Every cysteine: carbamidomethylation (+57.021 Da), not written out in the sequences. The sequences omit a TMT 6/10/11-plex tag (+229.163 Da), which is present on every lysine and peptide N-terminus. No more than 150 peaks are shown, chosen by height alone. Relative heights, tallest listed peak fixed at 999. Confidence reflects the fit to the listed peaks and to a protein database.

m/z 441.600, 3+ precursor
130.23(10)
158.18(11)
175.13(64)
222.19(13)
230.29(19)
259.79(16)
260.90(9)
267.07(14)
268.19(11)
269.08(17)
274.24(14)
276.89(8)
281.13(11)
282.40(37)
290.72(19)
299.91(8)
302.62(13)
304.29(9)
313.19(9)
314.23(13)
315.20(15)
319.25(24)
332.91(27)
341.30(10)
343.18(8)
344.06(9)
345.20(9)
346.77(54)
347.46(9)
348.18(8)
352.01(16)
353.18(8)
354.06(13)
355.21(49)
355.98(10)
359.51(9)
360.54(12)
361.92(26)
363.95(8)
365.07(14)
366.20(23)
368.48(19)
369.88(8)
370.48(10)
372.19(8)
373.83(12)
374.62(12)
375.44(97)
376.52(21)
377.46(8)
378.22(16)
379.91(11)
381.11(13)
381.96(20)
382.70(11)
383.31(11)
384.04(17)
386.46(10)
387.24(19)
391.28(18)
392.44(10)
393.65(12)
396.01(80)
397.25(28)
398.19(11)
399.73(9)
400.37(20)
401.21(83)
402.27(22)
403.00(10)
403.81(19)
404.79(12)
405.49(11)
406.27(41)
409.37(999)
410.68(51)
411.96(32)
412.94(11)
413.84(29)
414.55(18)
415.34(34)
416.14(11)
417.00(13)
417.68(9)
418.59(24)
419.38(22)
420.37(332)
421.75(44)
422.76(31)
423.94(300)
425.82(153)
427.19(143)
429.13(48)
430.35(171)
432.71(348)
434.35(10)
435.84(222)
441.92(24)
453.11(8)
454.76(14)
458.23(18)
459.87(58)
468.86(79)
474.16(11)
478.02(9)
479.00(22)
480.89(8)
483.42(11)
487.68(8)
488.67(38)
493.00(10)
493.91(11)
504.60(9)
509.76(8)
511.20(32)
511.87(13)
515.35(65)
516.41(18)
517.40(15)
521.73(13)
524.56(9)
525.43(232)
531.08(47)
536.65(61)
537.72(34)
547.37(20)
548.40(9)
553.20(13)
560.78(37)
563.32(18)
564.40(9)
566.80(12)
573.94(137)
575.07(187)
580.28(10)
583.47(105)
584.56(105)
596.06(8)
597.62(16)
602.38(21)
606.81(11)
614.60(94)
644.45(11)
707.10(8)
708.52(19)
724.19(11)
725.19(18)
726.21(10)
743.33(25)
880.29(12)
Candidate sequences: {"GRHEVGALVR": 0.99}
PTMs: only the fixed ones | Bond coverage: 6 of 9 | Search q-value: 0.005 | Precursor neutral mass: 1321.778 Da | Stretches of unproven order: G1-H3, G6-A7
Annotated peaks:
* 525.43 = b8++
* 435.84 = p-H2O+++
* 575.07 = b9++
* 614.60 = y6
* 468.86 = b7++
* 515.35 = y5
* 175.13 = y1
* 415.34 = a2
* 743.33 = y7
* 516.41 = y5 isotope

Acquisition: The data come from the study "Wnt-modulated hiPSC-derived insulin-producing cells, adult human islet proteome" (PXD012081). The analysed material came from Homo sapiens. The sample: run type: fraction series; material: hiPSC-derived pancreatic endocrine cells and adult pancreatic islets (mixed in TMT pool); extract: basic pH reversed-phase peptide fraction. Proteins were cut into peptides with trypsin. Measured on Orbitrap Fusion (CID). MS2 resolution: low (0.5 m/z tolerance).